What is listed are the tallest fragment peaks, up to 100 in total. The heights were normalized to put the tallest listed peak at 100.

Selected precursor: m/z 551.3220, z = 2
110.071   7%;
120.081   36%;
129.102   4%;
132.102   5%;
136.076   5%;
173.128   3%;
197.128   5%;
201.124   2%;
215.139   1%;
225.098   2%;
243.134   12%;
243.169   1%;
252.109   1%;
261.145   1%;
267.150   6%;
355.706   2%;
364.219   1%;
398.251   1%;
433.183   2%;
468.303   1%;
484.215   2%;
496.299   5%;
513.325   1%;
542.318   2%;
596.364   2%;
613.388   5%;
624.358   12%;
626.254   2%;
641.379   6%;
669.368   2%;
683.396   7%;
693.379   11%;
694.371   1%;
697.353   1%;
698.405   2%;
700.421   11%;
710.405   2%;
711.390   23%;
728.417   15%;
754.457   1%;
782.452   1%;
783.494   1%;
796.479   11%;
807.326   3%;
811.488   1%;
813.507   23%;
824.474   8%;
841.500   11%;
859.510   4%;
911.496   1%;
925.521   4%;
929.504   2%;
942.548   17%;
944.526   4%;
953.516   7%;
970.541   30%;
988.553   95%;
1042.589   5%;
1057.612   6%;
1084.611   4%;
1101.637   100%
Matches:
- RRTVQSLEI - 0.99
Modified residues: none
Elemental formula: C46H84N16O15
Mass error: -0.7 ppm
Intensity explained: 54%
Cleavages seen: 5 of 8
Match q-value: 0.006
Protein: Keratin, type I cytoskeletal 18 (KRT18, P05783)
Measured neutral mass: 1100.629 Da
Order taken from the database: R1-V4
What each peak is: y1 +I (132.102), y2 +E (261.145), b4 (513.325), b5 +Q (641.379), b6 +S (728.417), b7 +L (841.500), b8 +E (970.541), y2-H2O (243.134), b4-NH3 (496.299), b5-NH3 (624.358), b6-H2O (710.405), b6-NH3 (711.390), b6-H2O^2 (355.706), b7-NH3 (824.474), b8-NH3 (953.516), a5 (613.388), a6 (700.421), a7 (813.507), a8 (942.548), p-H2O^2 (542.318), p (1101.637)

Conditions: Source species: Homo sapiens. Sample details: material: lung tumor tissue; clinical group: non-small cell lung carcinoma; extract: MHC class I immunoprecipitation (W6/32), eluted peptides. The peptides under study were measured in the absence of a protease digestion step. Note that the instrument was orbitrap.